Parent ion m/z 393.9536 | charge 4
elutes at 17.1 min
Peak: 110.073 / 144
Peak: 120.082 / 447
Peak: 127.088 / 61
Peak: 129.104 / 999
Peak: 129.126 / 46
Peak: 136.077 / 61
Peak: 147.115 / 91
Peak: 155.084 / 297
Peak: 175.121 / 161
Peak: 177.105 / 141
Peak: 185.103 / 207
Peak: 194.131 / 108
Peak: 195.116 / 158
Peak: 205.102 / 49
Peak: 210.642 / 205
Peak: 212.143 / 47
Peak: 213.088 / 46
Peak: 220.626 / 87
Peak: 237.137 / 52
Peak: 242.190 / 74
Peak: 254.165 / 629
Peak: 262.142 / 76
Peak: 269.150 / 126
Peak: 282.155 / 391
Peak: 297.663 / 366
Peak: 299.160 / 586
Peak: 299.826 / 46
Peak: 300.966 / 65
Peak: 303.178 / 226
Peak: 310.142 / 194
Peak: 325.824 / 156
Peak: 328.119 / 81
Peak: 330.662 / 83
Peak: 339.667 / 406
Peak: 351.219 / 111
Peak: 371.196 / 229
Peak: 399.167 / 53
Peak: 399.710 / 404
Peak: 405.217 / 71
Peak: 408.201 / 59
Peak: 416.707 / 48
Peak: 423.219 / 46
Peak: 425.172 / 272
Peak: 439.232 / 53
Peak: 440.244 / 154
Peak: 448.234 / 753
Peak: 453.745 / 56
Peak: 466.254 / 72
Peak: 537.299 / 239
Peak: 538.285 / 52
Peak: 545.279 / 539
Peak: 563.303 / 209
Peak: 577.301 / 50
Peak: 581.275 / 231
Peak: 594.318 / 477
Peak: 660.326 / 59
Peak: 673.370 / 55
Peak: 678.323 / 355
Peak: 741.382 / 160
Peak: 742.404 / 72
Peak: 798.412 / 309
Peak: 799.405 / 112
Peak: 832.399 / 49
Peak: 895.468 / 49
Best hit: PRPPDDPGFGPHQR
Estimated probability: 99%
Not ruled out: n/a
Modifications: none; Bonds covered: 11 of 13; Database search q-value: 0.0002; Species: Homo sapiens; Order taken from the database: P1-R2, P4-D5
Explained peaks: y8²⁺ = 448.234, b2 = 254.165, y8³⁺ = 299.160, y5 = 594.318, imm(F) = 120.082, b6²⁺ = 339.667, y7²⁺ = 399.710, b5²⁺ = 282.155, y5²⁺ = 297.663, b6 = 678.323, y7 = 798.412, int. PG = 155.084, int. PPDD = 425.172, y4 = 537.299, y6²⁺ = 371.196, y2 = 303.178, b5 = 563.303, int. PPD = 310.142, y1 = 175.121, y6 = 741.382, int. PP = 195.116, y3 = 440.244, imm(H) = 110.073, int. GF-CO = 177.105, y4²⁺ = 269.150, b3 = 351.219, y3²⁺ = 220.626, b6-H2O²⁺ = 330.662, int. PDD = 328.119, int. PG-CO = 127.088, y11³⁺ = 408.201, y12²⁺ = 660.326, b2-NH3 = 237.137, y5-NH3 = 577.301, b8 = 832.399, y8 = 895.468, int. GF = 205.102, b8²⁺ = 416.707, y3-NH3 = 423.219

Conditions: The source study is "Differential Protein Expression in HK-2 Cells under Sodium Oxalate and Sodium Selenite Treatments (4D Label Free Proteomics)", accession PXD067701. The material is from Homo sapiens. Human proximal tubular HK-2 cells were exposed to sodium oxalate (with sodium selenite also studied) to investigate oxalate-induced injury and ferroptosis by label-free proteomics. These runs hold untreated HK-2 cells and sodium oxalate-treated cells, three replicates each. Experimental condition: strain: HK-2; material: cells; treatment: sodium oxalate. enzyme=trypsin. Measured on Q Exactive (HCD).